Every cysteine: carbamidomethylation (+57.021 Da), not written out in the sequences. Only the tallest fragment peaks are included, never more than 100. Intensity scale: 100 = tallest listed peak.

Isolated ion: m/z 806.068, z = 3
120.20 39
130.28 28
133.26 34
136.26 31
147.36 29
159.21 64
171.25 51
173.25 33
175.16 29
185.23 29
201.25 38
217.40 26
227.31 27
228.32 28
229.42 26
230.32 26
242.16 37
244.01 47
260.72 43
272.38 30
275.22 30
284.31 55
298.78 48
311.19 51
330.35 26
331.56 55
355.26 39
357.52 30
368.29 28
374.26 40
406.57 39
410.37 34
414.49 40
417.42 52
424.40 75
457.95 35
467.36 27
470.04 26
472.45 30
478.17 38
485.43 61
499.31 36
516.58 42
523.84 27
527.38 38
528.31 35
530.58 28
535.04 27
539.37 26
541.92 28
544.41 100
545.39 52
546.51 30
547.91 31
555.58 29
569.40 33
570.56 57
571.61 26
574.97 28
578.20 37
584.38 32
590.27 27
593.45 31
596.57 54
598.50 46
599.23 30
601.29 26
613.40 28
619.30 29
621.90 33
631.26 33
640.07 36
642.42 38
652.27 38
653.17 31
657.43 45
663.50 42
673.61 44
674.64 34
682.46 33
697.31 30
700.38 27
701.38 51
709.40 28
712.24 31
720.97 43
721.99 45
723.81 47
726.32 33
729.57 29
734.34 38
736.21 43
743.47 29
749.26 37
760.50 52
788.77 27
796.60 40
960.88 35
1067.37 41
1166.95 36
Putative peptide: LGAGDAIAEESVDDIISSEFIHK (firm)
Modifications: none
Chemical formula: C105H166N26O39
Intensity explained: 16%
Bonds covered: 8 of 22
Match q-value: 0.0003
Species: Mus musculus
Order not shown by the fragments: L1-G2, A3-A6, A8-S17, F20-I21
Ions assigned:
120.20  imm. F
130.28  y1-NH3
147.36  y1
171.25  b2
284.31  y2
467.36  b6-H2O
485.43  b6
544.41  y4
598.50  b7
673.61  y5
743.47  y6-NH3
760.50  y6
1067.37  b21^2

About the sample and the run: The sample comes from Mus musculus. Conditions of this sample: material: retina; genotype: RhoP23H/WT heterozygous; health: retinitis pigmentosa model (autosomal dominant). Cleavage enzyme: trypsin. MS2 spectra: HCD, acquired on Orbitrap Fusion Lumos. The fragment scans are low resolution (about ±0.5 m/z).